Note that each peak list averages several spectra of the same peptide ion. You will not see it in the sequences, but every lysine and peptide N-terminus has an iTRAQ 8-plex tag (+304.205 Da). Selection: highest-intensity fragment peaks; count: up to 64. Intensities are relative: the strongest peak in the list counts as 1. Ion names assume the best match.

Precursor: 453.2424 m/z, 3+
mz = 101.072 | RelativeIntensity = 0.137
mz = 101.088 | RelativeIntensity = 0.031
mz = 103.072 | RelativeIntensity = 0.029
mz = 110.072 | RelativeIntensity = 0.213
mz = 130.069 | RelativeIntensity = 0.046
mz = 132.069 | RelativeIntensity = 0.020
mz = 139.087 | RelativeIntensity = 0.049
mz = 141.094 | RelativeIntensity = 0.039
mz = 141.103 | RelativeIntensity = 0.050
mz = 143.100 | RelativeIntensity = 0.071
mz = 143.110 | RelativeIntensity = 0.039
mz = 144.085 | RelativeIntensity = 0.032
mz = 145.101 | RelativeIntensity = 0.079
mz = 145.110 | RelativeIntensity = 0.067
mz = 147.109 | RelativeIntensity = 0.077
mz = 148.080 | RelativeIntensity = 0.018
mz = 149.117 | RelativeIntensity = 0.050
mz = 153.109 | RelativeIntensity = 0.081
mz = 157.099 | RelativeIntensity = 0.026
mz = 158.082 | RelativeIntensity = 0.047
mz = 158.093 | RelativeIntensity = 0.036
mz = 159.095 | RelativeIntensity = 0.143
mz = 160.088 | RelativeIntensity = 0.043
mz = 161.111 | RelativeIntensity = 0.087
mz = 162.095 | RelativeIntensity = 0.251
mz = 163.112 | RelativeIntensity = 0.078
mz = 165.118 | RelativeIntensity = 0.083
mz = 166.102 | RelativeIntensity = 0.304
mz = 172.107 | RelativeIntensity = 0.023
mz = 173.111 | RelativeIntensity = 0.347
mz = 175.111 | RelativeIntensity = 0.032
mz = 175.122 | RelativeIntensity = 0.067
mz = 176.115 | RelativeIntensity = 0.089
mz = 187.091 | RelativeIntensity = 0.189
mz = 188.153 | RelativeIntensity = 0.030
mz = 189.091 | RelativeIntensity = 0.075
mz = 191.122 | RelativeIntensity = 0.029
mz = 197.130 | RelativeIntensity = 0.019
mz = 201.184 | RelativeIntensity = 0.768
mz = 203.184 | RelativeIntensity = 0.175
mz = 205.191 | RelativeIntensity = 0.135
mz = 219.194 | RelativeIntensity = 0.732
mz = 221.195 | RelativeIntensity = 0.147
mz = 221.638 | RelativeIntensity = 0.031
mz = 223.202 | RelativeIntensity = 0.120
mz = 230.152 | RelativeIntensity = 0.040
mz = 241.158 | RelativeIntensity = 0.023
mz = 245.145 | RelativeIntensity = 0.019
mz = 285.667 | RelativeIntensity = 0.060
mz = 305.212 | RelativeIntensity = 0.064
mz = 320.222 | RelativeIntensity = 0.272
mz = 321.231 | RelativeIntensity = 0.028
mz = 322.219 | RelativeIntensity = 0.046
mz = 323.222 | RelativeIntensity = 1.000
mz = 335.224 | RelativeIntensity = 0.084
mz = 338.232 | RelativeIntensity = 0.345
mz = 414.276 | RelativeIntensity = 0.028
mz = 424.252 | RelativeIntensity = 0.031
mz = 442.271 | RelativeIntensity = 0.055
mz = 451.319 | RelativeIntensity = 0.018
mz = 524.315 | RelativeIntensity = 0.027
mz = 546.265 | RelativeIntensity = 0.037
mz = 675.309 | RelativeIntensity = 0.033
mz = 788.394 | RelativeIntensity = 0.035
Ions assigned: 175.122 y(1) +R; 546.265 y(5); 675.309 y(6) +E; 788.394 y(7) +L; 442.271 b(1) +H; 221.638 b(1)^2; 285.667 b(2)^2 +Q; 158.093 y(1)-17; 414.276 a(1); 101.072 imm Q; 110.072 imm H; 305.212 whole tag
Possible sequences: {"HQLENEAGR": "probable, 90%"}
Modified residues: only the fixed ones
Monoisotopic mass: 1356.7053 Da
Explained intensity: 11%
Bond coverage: 5 of 8
Protein match: Trehalose-6-phosphate synthase (otsA, P31677)
Protein positions: 312-320

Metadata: Organism(s): Escherichia coli. How were the ions fragmented? By HCD.